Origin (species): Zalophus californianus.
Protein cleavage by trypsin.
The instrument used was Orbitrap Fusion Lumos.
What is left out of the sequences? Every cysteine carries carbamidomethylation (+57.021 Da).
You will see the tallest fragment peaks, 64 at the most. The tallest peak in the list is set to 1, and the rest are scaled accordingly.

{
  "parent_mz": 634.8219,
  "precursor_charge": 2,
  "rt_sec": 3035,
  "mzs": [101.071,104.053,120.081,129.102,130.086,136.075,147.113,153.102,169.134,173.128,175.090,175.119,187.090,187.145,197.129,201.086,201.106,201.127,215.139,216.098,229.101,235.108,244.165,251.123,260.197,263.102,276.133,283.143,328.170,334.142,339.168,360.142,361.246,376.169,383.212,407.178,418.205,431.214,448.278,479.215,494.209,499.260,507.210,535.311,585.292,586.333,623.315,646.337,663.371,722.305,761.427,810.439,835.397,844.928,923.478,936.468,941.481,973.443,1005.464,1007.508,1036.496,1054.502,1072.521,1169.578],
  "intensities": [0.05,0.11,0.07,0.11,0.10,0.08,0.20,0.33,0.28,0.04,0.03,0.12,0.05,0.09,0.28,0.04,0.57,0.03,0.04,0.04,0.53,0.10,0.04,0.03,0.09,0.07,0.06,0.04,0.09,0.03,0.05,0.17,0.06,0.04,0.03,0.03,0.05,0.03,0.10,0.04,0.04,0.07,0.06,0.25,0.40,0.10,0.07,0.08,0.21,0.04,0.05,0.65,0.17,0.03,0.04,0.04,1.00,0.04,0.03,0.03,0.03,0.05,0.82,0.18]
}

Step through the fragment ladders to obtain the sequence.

For the precursor at m/z 634.8219 in charge state 2+, the neutral mass is 1267.629 Da.

Take water plus a proton (19.018) as the start and read the y series from the C-terminus:
y1 147.113: +128.095 = K
y2 260.197: +113.084 = L/I
y3 361.246: +101.049 = T
y4 448.278: +87.032 = S
y5 535.311: +87.033 = S
y6 663.371: +128.060 = Q
y7 810.439: +147.068 = F
y8 941.481: +131.042 = M
y9 1072.521: +131.040 = M
y10 1169.578: +97.057 = P
Going from the last y ion to the whole peptide (MH+): 99.06 = V

Stepping through the b ions from the N-terminus, beginning from a proton (1.007):
b2 197.129: +196.122 = a gap that fits P + V (order open)
b3 328.170: +131.041 = M

The peptide assignment is VPMMFQSSTIK, for which the calculated mass is 1267.630 Da. The masses do not tell L from I, so that choice is not read from the ladders.

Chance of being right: 0.99
Fragment assignments:
Q immonium 101.071
M immonium 104.053
F immonium 120.081
y1-H2O 129.102
y1-NH3 130.086
y1 147.113
a2 169.134
int(TI-CO) 187.145
b2 197.129
int(PM-CO) 201.106
int(TI) 215.139
int(QS) 216.098
int(PM) 229.101
y2 260.197
int(FQ) 276.133
b3 328.170
int(PMM) 360.142
y3 361.246
int(MFQ) 407.178
y4 448.278
int(MFQS) 494.209
int(PMMF) 507.210
y5 535.311
y10++ 585.292
y6-NH3 646.337
y6 663.371
int(PMMFQS) 722.305
y7 810.439
y8-H2O 923.478
y8 941.481
y9-H2O 1054.502
y9 1072.521
y10 1169.578